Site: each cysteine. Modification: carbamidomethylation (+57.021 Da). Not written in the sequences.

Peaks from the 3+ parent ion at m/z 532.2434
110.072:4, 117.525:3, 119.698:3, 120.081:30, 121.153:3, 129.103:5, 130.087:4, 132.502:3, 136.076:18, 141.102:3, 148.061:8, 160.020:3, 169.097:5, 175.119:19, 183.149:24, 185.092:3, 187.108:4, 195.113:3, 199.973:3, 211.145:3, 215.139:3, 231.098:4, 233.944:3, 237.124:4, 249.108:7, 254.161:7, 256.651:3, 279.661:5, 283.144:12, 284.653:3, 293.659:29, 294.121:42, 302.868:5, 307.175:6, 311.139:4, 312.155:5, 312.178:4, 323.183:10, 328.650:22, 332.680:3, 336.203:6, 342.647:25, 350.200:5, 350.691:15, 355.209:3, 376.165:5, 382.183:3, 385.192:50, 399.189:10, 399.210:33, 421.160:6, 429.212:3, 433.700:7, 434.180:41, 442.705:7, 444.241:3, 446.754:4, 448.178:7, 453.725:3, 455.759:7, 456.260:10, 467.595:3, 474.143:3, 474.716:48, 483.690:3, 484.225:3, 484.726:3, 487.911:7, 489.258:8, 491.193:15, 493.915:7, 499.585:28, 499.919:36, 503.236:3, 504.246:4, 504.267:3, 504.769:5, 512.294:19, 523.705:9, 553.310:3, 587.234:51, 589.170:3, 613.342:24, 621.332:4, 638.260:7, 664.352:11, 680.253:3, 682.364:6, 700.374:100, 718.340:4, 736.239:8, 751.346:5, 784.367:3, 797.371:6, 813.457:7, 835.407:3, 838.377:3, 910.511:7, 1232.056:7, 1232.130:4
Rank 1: DEREGPINAES[Phospho]LGK (uncertain, 55%)
Fragment assignments: 587.234 is b5; 294.121 is b5++; 342.647 is b6++; 797.371 is b7; 399.189 is b7++; 129.103 is y1-H2O; 130.087 is y1-NH3; 187.108 is y2-NH3; 293.659 is y6-H3PO4++

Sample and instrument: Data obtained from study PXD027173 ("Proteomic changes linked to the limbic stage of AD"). The sample was prepared from Homo sapiens. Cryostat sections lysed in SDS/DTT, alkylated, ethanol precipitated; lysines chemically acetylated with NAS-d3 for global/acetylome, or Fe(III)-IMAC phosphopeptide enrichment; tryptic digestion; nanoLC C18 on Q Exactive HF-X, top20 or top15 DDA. Recorded for this sample: material: brain tissue, entorhinal cortex; clinical group: Alzheimer's disease (Braak stage III-IV); extract: Fe(III)-IMAC phosphopeptide enrichment. The proteins had been digested by trypsin. The spectra were recorded with HCD fragmentation.